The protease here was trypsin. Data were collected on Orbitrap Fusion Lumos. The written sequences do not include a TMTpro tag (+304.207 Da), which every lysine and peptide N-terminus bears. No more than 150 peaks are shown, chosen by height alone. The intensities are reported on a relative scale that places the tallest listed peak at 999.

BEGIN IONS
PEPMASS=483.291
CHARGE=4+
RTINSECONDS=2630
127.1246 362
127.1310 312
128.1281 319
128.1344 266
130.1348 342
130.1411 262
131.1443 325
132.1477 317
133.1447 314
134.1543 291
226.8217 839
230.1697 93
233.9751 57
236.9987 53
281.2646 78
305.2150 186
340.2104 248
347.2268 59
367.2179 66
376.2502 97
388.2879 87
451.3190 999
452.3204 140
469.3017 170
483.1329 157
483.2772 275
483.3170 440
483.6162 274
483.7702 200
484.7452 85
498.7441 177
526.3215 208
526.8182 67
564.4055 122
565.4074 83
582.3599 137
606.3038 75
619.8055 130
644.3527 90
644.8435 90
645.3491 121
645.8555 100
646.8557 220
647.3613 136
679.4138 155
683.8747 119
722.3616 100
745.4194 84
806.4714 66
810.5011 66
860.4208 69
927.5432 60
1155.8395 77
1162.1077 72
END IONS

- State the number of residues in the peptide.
  Length: 9 residues.

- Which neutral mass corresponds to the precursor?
  (m/z − 1.00728) × 4 = 1929.135 Da.

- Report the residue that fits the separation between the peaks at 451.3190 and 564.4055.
  The gap comes to 113.0865. The residue that fits is leucine or isoleucine (L/I), residue mass 113.0841.

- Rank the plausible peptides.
  AEKNEGEIK [very strong, 99%]

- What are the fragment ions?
  451.32: y1 +K; 564.41: y2 +I; 347.23: y3 2+ +E; 376.25: b1 +A; 469.30: b3 2+ +EK; 526.32: b4 2+ +N; 683.87: b7 2+ +EGE; 305.22: whole tag; 127.12: reporter ion; 127.13: reporter ion; 128.13: reporter ion; 128.13: reporter ion; 130.13: reporter ion; 130.14: reporter ion; 131.14: reporter ion; 132.15: reporter ion; 133.14: reporter ion; 134.15: reporter ion; 452.32: y1 M+1; 526.82: b4 2+ M+1; 565.41: y2 M+1

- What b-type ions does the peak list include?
  b1, b3, b4 and b7.